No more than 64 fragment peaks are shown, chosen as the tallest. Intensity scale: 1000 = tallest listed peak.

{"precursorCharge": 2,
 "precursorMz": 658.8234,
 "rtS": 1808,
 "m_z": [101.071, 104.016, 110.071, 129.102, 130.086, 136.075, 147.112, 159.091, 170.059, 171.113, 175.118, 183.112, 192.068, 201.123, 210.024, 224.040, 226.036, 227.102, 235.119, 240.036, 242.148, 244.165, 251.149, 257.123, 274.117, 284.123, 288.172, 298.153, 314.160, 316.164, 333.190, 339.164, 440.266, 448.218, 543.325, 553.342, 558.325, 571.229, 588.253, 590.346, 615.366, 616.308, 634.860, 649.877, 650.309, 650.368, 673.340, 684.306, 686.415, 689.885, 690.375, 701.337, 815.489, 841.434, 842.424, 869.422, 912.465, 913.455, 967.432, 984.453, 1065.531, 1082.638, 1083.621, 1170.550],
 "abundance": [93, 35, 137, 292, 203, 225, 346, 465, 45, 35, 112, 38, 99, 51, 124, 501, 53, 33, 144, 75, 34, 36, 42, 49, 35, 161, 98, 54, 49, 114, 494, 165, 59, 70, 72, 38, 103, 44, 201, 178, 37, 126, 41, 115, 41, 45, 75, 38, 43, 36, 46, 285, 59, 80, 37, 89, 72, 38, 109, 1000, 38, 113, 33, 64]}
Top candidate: RMNGELPADWK [99%]
Theoretical neutral mass: 1315.6343 Da; Matched intensity: 54%; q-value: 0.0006; Neutral mass: 1315.632 Da; Order taken from the database: R1-E5, P7-A8
Annotated peaks: y1-18 at 129.102 | y1-17 at 130.086 | y1 at 147.112 | immonium W at 159.091 | int PAD at 284.123 | y2-17 at 316.164 | y2 at 333.190 | y3 at 448.218 | b5-17 at 571.229 | b5 at 588.253 | y5 at 616.308 | prec-17^2+ at 650.309 | a6 at 673.340 | b6-17 at 684.306 | b6 at 701.337 | a8 at 841.434 | b8 at 869.422 | b9-17 at 967.432 | b9 at 984.453

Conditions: The protease used was trypsin. What were the spectra measured on? Q Exactive HF.